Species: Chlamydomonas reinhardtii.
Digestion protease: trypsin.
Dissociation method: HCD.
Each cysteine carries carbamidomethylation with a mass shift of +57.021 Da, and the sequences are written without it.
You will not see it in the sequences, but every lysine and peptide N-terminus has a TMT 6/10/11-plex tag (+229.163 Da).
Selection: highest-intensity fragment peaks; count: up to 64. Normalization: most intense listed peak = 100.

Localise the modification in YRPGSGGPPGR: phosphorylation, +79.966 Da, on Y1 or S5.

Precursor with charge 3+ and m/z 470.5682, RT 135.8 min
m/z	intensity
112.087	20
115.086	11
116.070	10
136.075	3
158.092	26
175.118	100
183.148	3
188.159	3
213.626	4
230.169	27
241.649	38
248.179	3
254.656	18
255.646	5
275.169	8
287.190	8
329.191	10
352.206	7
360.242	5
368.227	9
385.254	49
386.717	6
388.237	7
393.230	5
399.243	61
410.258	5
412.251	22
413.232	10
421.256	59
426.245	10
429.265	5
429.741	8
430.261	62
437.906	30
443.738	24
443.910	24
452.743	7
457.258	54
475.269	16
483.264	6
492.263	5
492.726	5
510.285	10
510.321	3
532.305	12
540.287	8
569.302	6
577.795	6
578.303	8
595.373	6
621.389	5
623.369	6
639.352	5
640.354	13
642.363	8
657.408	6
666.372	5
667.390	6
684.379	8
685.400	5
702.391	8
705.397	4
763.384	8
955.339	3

Fits S5, not Y1: b2^2+ at 275.169, b4^2+ at 352.206 and b1 at 393.230. With the modification at S5, the peptide reads YRPGS[Phospho]GGPPGR.

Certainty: almost certain
Ion assignments:
- y1, 175.118
- p-H3PO4^3+, 437.906
- whole tag, 230.169
- y1-NH3, 158.092
- b7-H3PO4^2+, 443.738
- imm R-NH3, 112.087
- b2-NH3, 532.305
- y4, 426.245
- y3, 329.191
- y6, 540.287
- y9-H3PO4, 763.384
- b2^2+, 275.169
- b4^2+, 352.206
- b10-H3PO4^2+, 569.302
- b5-H3PO4^2+, 386.717
- y5, 483.264
- b8-H3PO4^2+, 492.263
- b4-H2O, 685.400
- b7^2+, 492.726
- b1, 393.230
- y4^2+, 213.626
- imm Y, 136.075